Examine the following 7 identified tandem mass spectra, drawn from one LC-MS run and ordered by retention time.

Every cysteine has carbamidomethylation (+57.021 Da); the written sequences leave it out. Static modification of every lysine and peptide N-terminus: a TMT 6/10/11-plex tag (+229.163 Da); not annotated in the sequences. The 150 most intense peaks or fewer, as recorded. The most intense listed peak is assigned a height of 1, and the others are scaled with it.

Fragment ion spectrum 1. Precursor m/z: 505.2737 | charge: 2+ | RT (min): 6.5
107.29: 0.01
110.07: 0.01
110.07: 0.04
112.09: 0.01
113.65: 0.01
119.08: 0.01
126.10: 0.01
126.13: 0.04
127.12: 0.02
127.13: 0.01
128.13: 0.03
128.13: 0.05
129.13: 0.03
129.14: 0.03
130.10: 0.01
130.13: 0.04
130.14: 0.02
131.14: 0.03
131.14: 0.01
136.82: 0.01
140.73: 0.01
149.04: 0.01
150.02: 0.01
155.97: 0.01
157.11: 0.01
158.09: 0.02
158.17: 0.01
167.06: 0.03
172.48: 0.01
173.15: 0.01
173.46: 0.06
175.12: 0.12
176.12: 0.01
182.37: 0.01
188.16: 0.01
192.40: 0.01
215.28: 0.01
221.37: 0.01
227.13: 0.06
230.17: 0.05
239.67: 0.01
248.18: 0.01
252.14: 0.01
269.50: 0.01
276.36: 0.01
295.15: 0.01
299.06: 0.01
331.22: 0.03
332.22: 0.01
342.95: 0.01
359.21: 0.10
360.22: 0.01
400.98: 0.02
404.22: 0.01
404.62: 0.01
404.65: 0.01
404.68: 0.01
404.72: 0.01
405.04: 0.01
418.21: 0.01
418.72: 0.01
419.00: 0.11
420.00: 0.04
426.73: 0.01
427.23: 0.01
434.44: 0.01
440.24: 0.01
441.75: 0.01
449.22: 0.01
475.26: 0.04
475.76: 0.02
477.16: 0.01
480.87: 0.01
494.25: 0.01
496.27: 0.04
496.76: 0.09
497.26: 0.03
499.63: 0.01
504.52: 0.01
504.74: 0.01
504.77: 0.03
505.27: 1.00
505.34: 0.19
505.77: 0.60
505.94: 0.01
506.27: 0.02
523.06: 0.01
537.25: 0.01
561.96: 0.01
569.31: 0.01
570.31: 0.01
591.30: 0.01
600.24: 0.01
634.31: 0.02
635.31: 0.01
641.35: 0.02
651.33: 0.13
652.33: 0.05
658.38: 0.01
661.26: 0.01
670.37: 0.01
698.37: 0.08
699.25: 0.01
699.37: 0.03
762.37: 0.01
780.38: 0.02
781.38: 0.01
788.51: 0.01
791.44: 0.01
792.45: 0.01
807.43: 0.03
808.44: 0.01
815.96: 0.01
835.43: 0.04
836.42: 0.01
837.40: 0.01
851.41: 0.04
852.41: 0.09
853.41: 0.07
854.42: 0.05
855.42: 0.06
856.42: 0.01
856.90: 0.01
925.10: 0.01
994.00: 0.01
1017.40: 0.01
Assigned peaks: 110.07 [imm H], 112.09 [imm R-NH3], 126.13 [reporter ion], 127.12 [reporter ion], 127.13 [reporter ion], 128.13 [reporter ion], 128.13 [reporter ion], 129.13 [reporter ion], 129.14 [reporter ion], 130.13 [reporter ion], 130.14 [reporter ion], 131.14 [reporter ion], 131.14 [reporter ion], 157.11 [y1-H2O], 158.09 [y1-NH3], 175.12 [y1], 176.12 [y1 13C], 230.17 [cleaved tag], 295.15 [y2-NH3], 331.22 [a1], 332.22 [a1 13C], 359.21 [b1], 360.22 [b1 13C], 418.21 [b6^2], 418.72 [b6^2 13C], 440.24 [y4], 496.27 [precursor-H2O^2], 496.76 [precursor-NH3^2], 497.26 [precursor-NH3^2 13C], 505.27 [precursor^2], 505.77 [precursor^2 13C], 506.27 [precursor^2 13C2], 537.25 [y5-NH3], 570.31 [b3], 634.31 [y6-NH3], 635.31 [y6-NH3 13C], 641.35 [b4], 651.33 [y6], 652.33 [y6 13C], 670.37 [a5], 698.37 [b5], 699.37 [b5 13C], 807.43 [a6], 808.44 [a6 13C], 835.43 [b6], 836.42 [b6 13C]
Suggested sequence: EPNAGHR - 90%
Molecular formula: C39[13C]4H69N14[15N]O13

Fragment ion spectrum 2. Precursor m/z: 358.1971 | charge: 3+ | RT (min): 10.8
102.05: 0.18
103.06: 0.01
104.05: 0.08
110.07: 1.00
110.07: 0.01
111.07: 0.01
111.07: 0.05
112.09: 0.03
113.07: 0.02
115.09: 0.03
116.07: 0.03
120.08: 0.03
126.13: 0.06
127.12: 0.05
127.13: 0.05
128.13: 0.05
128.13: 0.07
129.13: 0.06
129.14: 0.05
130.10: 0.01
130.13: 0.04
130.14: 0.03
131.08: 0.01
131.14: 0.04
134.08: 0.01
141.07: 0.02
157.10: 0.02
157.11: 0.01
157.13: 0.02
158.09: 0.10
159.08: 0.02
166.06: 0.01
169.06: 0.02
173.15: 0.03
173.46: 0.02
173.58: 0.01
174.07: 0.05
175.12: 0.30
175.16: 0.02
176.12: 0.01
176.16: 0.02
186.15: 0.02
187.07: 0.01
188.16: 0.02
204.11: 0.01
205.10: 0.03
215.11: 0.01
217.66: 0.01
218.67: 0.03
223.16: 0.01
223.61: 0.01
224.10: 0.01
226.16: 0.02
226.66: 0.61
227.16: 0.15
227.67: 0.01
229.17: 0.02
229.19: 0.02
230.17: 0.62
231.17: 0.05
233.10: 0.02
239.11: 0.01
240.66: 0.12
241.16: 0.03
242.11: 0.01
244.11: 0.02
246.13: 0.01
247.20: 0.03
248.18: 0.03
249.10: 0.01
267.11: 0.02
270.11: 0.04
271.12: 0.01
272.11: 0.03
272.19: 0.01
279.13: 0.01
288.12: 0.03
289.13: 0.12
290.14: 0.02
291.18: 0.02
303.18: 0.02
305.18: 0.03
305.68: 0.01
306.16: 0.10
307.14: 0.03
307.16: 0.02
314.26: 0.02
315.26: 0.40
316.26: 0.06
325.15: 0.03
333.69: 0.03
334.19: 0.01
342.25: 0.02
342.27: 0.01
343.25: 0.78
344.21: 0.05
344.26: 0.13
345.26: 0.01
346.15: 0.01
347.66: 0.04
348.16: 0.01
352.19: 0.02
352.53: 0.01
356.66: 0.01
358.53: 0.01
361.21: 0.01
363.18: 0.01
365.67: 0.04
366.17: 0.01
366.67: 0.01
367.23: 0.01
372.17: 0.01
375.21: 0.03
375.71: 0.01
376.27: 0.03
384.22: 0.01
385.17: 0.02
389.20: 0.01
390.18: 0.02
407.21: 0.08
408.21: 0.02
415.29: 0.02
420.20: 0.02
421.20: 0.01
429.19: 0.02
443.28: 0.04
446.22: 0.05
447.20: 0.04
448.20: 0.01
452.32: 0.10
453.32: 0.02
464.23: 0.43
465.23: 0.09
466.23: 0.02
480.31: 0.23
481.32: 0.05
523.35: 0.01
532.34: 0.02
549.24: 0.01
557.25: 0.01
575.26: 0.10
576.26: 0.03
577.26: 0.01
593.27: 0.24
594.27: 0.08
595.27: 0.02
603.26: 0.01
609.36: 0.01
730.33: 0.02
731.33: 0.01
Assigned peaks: 102.05 [imm E], 103.06 [imm E 13C], 104.05 [imm M], 110.07 [imm H], 111.07 [imm H 13C], 112.09 [imm R-NH3], 126.13 [reporter ion], 127.12 [reporter ion], 127.13 [reporter ion], 128.13 [reporter ion], 128.13 [reporter ion], 129.13 [reporter ion], 129.14 [reporter ion], 130.13 [reporter ion], 130.14 [reporter ion], 131.08 [internal GT-CO], 131.14 [reporter ion], 141.07 [internal GT-H2O], 157.11 [y1-H2O], 158.09 [y1-NH3], 159.08 [internal GT], 169.06 [internal EG-H2O], 175.12 [y1], 176.12 [y1 13C], 187.07 [internal EG], 204.11 [y3^2], 205.10 [internal TM-CO], 223.61 [y4-H2O^2], 224.10 [y4-NH3^2], 230.17 [cleaved tag], 231.17 [cleaved tag 13C], 233.10 [internal TM], 239.11 [internal HE-CO], 240.66 [b2^2], 241.16 [b2^2 13C], 249.10 [internal HE-H2O], 267.11 [internal HE], 270.11 [internal EGT-H2O], 288.12 [internal EGT], 289.13 [y2-NH3], 290.14 [y2-NH3 13C], 305.18 [b3^2], 305.68 [b3^2 13C], 306.16 [y2], 307.16 [y2 13C], 315.26 [a1], 316.26 [a1 13C], 333.69 [b4^2], 334.19 [b4^2 13C], 343.25 [b1], 344.26 [b1 13C], 345.26 [b1 13C2], 352.19 [precursor-H2O^3], 352.53 [precursor-H2O^3 13C], 365.67 [y6^2], 366.17 [y6^2 13C], 366.67 [y6^2 13C2], 375.21 [b5-H2O^2], 375.71 [b5-H2O^2 13C], 384.22 [b5^2], 389.20 [y3-H2O], 390.18 [y3-NH3], 407.21 [y3], 408.21 [y3 13C], 446.22 [y4-H2O], 447.20 [y4-NH3], 448.20 [y4-NH3 13C], 452.32 [a2], 453.32 [a2 13C], 464.23 [y4], 465.23 [y4 13C], 466.23 [y4 13C2], 480.31 [b2], 481.32 [b2 13C], 575.26 [y5-H2O], 576.26 [y5-H2O 13C], 593.27 [y5], 594.27 [y5 13C], 609.36 [b3], 730.33 [y6], 731.33 [y6 13C]
Suggested sequence: LHEGTMR - 99%
Molecular formula: C42[13C]4H78N13[15N]O13S

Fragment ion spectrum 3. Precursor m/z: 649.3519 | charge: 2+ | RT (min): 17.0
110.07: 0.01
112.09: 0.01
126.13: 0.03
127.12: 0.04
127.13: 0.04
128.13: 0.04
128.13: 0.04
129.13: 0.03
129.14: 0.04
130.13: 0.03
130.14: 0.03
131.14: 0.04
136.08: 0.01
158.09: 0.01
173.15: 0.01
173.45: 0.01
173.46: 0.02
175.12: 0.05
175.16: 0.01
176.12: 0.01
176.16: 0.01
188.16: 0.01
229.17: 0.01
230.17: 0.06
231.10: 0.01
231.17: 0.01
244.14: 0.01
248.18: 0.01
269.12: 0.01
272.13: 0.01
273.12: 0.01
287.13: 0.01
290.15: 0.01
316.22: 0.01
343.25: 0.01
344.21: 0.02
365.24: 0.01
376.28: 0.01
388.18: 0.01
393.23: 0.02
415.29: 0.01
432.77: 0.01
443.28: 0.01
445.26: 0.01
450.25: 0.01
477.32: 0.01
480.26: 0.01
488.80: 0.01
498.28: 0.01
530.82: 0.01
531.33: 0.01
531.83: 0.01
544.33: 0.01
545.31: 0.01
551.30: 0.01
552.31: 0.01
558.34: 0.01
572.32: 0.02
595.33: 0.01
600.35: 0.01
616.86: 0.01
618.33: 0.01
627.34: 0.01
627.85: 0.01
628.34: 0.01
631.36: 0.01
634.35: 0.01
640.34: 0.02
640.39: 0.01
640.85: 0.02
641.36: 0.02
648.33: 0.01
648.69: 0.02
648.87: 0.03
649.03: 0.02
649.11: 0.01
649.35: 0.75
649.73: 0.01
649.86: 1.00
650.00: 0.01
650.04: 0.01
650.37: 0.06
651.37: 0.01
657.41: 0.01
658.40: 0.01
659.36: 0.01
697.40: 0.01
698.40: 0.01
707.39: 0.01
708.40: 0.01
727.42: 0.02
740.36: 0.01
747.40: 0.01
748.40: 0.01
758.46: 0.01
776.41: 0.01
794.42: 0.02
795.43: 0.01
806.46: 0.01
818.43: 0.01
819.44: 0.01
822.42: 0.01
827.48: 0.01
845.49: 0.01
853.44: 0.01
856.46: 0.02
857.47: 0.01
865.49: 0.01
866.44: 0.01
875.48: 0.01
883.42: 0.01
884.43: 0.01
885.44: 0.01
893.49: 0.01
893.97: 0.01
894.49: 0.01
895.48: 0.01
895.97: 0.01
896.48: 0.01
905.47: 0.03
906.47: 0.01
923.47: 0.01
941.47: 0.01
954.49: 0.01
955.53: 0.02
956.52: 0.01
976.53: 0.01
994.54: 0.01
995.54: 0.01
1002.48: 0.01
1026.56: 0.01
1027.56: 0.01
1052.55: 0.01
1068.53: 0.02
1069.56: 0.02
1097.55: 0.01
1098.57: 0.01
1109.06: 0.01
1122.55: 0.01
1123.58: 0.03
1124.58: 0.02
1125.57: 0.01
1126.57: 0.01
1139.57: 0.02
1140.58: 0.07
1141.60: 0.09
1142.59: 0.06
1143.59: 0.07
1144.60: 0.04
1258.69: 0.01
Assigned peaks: 112.09 [imm R-NH3], 126.13 [reporter ion], 127.12 [reporter ion], 127.13 [reporter ion], 128.13 [reporter ion], 128.13 [reporter ion], 129.13 [reporter ion], 129.14 [reporter ion], 130.13 [reporter ion], 130.14 [reporter ion], 131.14 [reporter ion], 136.08 [imm Y], 158.09 [y1-NH3], 175.12 [y1], 176.12 [y1 13C], 230.17 [cleaved tag], 231.17 [cleaved tag 13C], 287.13 [y2-NH3], 365.24 [a1], 388.18 [y3-NH3], 393.23 [b1], 480.26 [b2], 551.30 [b3], 552.31 [b3 13C], 640.34 [precursor-H2O^2], 649.35 [precursor^2], 707.39 [b5], 708.40 [b5 13C], 747.40 [y7], 748.40 [y7 13C], 776.41 [b6-H2O], 794.42 [b6], 795.43 [b6 13C], 818.43 [y8], 819.44 [y8 13C], 865.49 [a7], 875.48 [b7-H2O], 893.49 [b7], 894.49 [b7 13C], 905.47 [y9], 906.47 [y9 13C], 976.53 [b8-H2O], 994.54 [b8], 995.54 [b8 13C], 1123.58 [b9], 1124.58 [b9 13C]
Suggested sequence: YSAVGSVTER - 99%
Molecular formula: C53[13C]4H93N14[15N]O19
Further peaks fit a co-eluting peptide: NVESYTK (2+, m/z 649.88): 376.28 [y1], 443.28 [b2], 477.32 [y2], 572.32 [b3], 640.39 [y3], 659.36 [b4], 727.42 [y4], 822.42 [b5], 856.46 [y5], 923.47 [b6], 955.53 [y6]

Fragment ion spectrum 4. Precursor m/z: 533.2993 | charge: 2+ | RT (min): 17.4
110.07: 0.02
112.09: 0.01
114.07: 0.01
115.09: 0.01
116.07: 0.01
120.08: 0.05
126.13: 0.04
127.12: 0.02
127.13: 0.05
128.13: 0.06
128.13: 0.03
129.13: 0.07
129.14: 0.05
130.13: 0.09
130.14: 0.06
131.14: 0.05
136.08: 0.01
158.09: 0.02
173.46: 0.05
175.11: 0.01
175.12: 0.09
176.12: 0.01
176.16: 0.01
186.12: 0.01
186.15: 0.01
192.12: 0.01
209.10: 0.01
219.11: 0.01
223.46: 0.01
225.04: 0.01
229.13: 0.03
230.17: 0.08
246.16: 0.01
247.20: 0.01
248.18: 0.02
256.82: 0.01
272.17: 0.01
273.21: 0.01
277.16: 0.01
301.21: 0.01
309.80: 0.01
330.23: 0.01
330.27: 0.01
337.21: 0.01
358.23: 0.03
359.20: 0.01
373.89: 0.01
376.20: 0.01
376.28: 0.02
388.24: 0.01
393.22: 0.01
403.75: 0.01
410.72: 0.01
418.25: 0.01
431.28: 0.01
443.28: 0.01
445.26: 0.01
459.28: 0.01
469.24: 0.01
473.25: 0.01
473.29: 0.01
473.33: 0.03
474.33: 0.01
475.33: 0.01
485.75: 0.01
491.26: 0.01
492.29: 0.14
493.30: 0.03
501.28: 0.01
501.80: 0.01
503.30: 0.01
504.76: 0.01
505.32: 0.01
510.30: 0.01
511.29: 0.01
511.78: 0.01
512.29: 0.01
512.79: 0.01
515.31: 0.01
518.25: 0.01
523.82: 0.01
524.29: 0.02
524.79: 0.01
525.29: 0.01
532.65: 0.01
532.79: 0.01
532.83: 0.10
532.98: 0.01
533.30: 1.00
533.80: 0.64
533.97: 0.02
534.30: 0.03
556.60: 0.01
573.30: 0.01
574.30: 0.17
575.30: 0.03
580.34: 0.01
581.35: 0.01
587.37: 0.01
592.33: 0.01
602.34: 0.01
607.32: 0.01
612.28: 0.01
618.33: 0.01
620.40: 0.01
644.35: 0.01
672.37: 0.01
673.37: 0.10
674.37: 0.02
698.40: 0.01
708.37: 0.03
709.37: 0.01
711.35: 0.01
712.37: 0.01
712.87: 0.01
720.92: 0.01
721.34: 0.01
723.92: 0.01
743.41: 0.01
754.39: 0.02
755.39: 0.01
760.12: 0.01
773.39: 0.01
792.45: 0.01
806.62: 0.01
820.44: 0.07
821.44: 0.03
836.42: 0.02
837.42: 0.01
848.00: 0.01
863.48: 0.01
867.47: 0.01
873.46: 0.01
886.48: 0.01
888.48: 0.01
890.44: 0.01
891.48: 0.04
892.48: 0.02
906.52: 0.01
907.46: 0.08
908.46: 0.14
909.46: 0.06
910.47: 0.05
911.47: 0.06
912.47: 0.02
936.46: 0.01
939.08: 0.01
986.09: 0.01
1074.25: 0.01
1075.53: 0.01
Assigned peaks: 112.09 [imm R-NH3], 120.08 [imm F], 126.13 [reporter ion], 127.12 [reporter ion], 127.13 [reporter ion], 128.13 [reporter ion], 128.13 [reporter ion], 129.13 [reporter ion], 129.14 [reporter ion], 130.13 [reporter ion], 130.14 [reporter ion], 131.14 [reporter ion], 158.09 [y1-NH3], 175.12 [y1], 176.12 [y1 13C], 219.11 [internal FA], 229.13 [y2-NH3], 230.17 [cleaved tag], 246.16 [y2], 330.23 [a1], 358.23 [b1], 376.20 [y3-NH3], 393.22 [y3], 431.28 [a2], 459.28 [b2], 492.29 [y4], 493.30 [y4 13C], 524.29 [precursor-H2O^2], 524.79 [precursor-H2O^2 13C], 525.29 [precursor-H2O^2 13C2], 533.30 [precursor^2], 533.80 [precursor^2 13C], 534.30 [precursor^2 13C2], 574.30 [b3], 575.30 [b3 13C], 607.32 [y5], 673.37 [b4], 674.37 [b4 13C], 708.37 [y6], 709.37 [y6 13C], 792.45 [a5], 820.44 [b5], 821.44 [b5 13C], 863.48 [a6], 873.46 [b6-H2O], 891.48 [b6], 892.48 [b6 13C]
Suggested sequence: QTDVFAR - 99%
Molecular formula: C44[13C]4H77N12[15N]O14

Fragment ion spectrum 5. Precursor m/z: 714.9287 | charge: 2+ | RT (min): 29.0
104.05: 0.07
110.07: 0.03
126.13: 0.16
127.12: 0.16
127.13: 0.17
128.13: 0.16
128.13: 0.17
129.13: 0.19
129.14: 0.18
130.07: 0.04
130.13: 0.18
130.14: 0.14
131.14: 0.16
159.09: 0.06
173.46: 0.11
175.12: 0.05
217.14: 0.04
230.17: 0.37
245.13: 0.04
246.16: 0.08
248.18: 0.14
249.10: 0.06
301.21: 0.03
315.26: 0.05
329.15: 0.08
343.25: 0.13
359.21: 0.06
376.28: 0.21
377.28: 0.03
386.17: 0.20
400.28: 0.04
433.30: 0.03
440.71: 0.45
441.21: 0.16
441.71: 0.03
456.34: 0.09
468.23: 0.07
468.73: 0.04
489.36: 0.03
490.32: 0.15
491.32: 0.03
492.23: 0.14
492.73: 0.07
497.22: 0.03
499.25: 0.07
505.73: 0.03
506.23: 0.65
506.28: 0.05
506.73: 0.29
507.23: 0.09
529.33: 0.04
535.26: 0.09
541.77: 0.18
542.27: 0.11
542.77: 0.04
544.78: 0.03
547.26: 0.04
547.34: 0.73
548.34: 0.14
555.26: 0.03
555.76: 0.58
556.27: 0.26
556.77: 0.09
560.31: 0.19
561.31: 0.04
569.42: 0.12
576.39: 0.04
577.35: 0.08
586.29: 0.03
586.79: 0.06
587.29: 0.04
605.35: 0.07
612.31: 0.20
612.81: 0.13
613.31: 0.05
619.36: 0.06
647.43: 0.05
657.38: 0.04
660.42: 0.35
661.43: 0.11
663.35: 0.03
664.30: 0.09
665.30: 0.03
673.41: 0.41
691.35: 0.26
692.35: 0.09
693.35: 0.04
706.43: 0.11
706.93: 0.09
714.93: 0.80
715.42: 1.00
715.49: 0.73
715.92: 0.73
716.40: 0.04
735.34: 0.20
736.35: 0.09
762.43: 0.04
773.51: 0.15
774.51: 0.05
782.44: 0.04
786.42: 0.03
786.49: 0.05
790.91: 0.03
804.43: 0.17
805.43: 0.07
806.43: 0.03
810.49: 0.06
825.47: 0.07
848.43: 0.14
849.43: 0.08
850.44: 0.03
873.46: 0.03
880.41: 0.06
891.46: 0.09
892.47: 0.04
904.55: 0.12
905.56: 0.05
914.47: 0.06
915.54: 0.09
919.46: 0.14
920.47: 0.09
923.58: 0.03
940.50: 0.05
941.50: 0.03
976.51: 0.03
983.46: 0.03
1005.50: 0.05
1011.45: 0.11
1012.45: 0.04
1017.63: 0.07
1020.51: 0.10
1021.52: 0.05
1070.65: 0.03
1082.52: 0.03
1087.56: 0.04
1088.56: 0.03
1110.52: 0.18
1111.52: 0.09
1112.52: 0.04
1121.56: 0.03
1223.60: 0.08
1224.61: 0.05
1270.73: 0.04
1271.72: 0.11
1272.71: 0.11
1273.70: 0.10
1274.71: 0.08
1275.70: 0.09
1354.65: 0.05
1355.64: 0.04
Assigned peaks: 126.13 [reporter ion], 127.12 [reporter ion], 127.13 [reporter ion], 128.13 [reporter ion], 128.13 [reporter ion], 129.13 [reporter ion], 129.14 [reporter ion], 130.13 [reporter ion], 130.14 [reporter ion], 131.14 [reporter ion], 230.17 [cleaved tag], 359.21 [b1], 376.28 [y1], 377.28 [y1 13C], 489.36 [y2], 506.28 [b2], 576.39 [y3], 619.36 [b3], 647.43 [y4], 714.93 [precursor^2], 782.44 [b4], 810.49 [y5], 923.58 [y6], 940.50 [b6], 941.50 [b6 13C], 1070.65 [y7]
Suggested sequence: EFIYASLK - 90%
Molecular formula: C63[13C]8H111N11[15N]2O17

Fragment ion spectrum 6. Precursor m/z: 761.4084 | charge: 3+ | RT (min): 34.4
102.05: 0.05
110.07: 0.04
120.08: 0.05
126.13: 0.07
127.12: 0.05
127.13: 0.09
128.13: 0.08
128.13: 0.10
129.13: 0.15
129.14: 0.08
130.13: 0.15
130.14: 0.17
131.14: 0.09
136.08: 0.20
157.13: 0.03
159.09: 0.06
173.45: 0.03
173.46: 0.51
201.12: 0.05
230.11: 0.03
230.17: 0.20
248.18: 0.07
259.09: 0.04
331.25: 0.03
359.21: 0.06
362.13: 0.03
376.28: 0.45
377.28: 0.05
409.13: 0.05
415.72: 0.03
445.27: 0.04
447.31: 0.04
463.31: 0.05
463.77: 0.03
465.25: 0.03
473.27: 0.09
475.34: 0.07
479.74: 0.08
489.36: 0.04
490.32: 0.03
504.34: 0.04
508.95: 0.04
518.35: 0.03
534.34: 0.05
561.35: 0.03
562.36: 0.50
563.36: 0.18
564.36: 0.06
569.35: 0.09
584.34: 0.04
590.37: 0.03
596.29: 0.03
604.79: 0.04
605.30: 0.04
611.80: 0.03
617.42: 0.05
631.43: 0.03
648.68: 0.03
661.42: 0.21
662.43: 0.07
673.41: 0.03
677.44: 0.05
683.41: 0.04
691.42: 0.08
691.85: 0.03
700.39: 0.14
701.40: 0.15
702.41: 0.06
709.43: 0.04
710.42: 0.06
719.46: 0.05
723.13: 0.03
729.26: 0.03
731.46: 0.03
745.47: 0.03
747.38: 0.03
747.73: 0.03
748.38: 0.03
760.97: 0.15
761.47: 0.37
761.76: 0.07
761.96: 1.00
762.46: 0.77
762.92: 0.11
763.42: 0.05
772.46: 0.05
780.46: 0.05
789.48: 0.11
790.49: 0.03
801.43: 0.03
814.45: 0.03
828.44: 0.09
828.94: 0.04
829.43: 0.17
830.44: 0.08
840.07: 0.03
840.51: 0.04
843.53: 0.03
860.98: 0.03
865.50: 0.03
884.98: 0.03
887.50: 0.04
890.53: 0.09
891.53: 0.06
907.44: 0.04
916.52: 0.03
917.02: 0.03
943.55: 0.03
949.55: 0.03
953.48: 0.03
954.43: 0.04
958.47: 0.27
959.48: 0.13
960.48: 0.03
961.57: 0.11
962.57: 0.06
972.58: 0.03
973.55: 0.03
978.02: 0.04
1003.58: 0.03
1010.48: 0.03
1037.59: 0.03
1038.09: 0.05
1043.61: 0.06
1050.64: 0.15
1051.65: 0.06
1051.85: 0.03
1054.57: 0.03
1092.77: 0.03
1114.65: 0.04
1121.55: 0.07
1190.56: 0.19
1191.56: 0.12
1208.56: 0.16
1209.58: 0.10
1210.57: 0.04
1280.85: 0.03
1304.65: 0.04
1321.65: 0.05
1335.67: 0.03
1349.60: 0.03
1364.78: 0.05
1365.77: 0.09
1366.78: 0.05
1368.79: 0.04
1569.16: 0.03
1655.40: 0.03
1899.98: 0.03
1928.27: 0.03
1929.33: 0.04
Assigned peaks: 102.05 [imm E], 126.13 [reporter ion], 127.12 [reporter ion], 127.13 [reporter ion], 128.13 [reporter ion], 128.13 [reporter ion], 129.13 [reporter ion], 129.14 [reporter ion], 130.13 [reporter ion], 130.14 [reporter ion], 131.14 [reporter ion], 136.08 [imm Y], 159.09 [imm W], 201.12 [internal SI], 230.11 [internal TQ], 230.17 [cleaved tag], 259.09 [internal EE], 359.21 [b1], 376.28 [y1], 377.28 [y1 13C], 562.36 [y2], 563.36 [y2 13C], 564.36 [y2 13C2], 569.35 [b3], 661.42 [y3], 662.43 [y3 13C], 700.39 [b4], 772.46 [y4-NH3], 789.48 [y4], 790.49 [y4 13C], 829.43 [b5], 830.44 [b5 13C], 890.53 [y5], 891.53 [y5 13C], 943.55 [y6-H2O], 958.47 [b6], 959.48 [b6 13C], 960.48 [b6 13C2], 961.57 [y6], 962.57 [y6 13C], 1190.56 [b8-H2O], 1191.56 [b8-H2O 13C], 1208.56 [b8], 1321.65 [b9]
Suggested sequence: EPLMEEYSIATQVWK - 99%
Molecular formula: C99[13C]8H166N20[15N]2O30S

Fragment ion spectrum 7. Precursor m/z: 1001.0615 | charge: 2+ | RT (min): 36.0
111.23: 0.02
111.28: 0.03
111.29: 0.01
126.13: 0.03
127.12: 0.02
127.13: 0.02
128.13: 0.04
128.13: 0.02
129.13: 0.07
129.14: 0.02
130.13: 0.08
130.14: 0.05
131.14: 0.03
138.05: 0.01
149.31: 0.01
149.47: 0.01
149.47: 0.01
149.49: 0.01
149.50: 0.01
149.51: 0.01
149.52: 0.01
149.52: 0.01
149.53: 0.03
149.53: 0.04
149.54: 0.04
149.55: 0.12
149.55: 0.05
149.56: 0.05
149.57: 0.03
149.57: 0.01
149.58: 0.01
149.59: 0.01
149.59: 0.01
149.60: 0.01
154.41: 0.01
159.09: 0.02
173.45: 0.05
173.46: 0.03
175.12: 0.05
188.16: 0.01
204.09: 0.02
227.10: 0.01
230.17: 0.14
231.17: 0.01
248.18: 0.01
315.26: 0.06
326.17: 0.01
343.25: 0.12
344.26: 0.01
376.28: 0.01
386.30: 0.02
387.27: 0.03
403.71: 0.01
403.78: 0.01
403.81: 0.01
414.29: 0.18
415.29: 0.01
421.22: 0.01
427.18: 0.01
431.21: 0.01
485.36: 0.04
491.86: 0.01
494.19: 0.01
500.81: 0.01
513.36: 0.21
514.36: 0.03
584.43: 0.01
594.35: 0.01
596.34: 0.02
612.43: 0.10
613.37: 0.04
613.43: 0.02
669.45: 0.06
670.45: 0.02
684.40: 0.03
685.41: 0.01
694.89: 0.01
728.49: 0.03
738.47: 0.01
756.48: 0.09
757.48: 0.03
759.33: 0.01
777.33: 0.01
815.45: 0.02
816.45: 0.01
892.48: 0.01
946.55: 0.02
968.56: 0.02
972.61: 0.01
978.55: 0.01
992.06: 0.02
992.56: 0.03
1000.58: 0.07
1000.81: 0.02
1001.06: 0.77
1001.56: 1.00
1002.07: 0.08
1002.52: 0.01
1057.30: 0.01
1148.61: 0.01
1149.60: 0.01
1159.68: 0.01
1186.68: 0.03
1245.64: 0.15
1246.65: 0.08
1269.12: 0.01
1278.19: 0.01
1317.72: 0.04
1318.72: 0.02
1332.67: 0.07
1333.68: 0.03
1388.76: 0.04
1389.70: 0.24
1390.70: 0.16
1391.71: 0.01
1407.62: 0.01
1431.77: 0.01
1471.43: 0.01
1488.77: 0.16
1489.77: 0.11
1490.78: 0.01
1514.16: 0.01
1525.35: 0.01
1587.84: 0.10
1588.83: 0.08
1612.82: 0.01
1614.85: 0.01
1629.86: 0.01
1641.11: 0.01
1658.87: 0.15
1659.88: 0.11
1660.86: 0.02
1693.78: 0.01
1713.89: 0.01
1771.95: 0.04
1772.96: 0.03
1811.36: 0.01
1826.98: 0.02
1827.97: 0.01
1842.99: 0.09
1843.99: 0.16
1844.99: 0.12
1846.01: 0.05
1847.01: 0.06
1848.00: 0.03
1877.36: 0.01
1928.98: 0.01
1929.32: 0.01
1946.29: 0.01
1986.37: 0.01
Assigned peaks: 126.13 [reporter ion], 127.12 [reporter ion], 127.13 [reporter ion], 128.13 [reporter ion], 128.13 [reporter ion], 129.13 [reporter ion], 129.14 [reporter ion], 130.13 [reporter ion], 130.14 [reporter ion], 131.14 [reporter ion], 159.09 [imm W], 175.12 [y1], 227.10 [internal PE], 230.17 [cleaved tag], 231.17 [cleaved tag 13C], 315.26 [a1], 326.17 [internal PEV], 343.25 [b1], 344.26 [b1 13C], 386.30 [a2], 387.27 [y3], 414.29 [b2], 415.29 [b2 13C], 431.21 [internal PFW], 485.36 [a3], 513.36 [b3], 514.36 [b3 13C], 584.43 [a4], 596.34 [y5-NH3], 612.43 [b4], 613.37 [y5], 613.43 [b4 13C], 669.45 [b5], 670.45 [b5 13C], 684.40 [y6], 685.41 [y6 13C], 728.49 [a6], 738.47 [b6-H2O], 756.48 [b6], 757.48 [b6 13C], 815.45 [y7], 816.45 [y7 13C], 992.06 [precursor-H2O^2], 992.56 [precursor-H2O^2 13C], 1001.06 [precursor^2], 1001.56 [precursor^2 13C], 1002.07 [precursor^2 13C2], 1186.68 [b9], 1245.64 [y10], 1246.65 [y10 13C], 1317.72 [b10], 1318.72 [b10 13C], 1332.67 [y11], 1333.68 [y11 13C], 1388.76 [b11], 1389.70 [y12], 1390.70 [y12 13C], 1391.71 [y12 13C2], 1488.77 [y13], 1489.77 [y13 13C], 1490.78 [y13 13C2], 1587.84 [y14], 1588.83 [y14 13C], 1614.85 [b13], 1658.87 [y15], 1659.88 [y15 13C]
Suggested sequence: LAVVGSPFWMAPEVLR - 99%
Molecular formula: C92[13C]4H150N21[15N]O22S

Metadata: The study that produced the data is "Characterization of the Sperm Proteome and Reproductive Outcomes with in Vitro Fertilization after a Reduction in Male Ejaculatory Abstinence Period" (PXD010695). This one is from Homo sapiens. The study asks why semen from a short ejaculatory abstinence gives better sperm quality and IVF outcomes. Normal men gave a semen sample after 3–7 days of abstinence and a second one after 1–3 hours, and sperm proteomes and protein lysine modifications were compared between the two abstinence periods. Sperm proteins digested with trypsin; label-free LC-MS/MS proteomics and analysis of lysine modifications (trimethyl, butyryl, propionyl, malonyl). Sample details: material: sperm from semen; clinical group: normal. Proteins were digested with trypsin. The fragmentation method was HCD, and the measurements were made on Orbitrap Fusion.